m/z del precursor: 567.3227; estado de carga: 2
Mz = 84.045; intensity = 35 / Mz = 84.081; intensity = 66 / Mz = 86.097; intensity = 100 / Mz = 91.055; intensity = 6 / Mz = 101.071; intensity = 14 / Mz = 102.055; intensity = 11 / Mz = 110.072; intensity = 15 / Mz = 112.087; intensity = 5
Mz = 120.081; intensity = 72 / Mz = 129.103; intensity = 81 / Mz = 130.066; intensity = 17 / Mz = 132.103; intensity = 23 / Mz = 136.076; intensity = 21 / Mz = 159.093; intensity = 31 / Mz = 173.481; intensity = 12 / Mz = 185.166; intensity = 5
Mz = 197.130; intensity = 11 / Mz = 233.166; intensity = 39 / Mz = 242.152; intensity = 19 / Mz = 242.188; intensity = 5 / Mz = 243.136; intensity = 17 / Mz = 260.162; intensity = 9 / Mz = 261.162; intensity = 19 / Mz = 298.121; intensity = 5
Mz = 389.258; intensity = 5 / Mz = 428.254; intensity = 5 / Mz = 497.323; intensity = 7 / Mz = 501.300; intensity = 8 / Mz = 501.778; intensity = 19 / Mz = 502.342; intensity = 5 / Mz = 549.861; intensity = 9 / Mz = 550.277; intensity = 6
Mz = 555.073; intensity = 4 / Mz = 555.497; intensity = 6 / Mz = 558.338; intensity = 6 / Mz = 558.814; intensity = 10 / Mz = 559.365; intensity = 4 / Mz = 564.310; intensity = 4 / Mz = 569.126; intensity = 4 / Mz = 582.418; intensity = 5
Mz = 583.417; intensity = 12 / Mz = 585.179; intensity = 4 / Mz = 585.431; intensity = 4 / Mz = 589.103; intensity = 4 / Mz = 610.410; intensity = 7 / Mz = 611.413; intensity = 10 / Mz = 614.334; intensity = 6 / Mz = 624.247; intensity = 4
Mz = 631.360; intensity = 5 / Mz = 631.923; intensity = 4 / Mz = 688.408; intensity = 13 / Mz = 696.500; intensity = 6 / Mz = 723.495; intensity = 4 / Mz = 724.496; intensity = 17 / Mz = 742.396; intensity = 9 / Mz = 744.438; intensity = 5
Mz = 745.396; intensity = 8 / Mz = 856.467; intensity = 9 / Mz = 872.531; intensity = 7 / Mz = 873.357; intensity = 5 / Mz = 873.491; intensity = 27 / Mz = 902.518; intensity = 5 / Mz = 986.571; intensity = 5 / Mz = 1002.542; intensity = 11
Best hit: FLKLGEWQL
Certainty: 0.99
PTMs: none; Share of listed intensity explained: 61%; Cleavages seen: 8 of 8; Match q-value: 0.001; Species: Homo sapiens; Order not fixed by the main ion series: none
Labelled peaks: y1 = 132.103, y2 = 260.162, y6 = 745.396, y7 = 873.491, y8 = 986.571, b2 = 261.162, b3 = 389.258, b4 = 502.342, b5 = 559.365, b6 = 688.408, b8 = 1002.542, b8++ = 501.778, y2-H2O = 242.152, y2-NH3 = 243.136, a2 = 233.166, precursor-NH3++ = 558.814, internal LK = 242.188, internal KLGE = 428.254, imm E-H2O = 84.045, imm K-NH3 = 84.081, imm L/I = 86.097, imm Q = 101.071, imm E = 102.055, imm F = 120.081, imm W = 159.093

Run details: In terms of species, the sample is from Homo sapiens. Recorded for this sample: run type: fraction series; strain: SK-N-MC expressing HLA-A*02:01; material: cells; health: Ewing sarcoma; treatment: interferon gamma; dose: 100 IU/mL; time: 24 h; extract: HLA class I peptides (bb7.2 immunoprecipitation); fraction: 10. Digestion protocol: none (no protease). MS instrument: Orbitrap Fusion | fragmentation: HCD.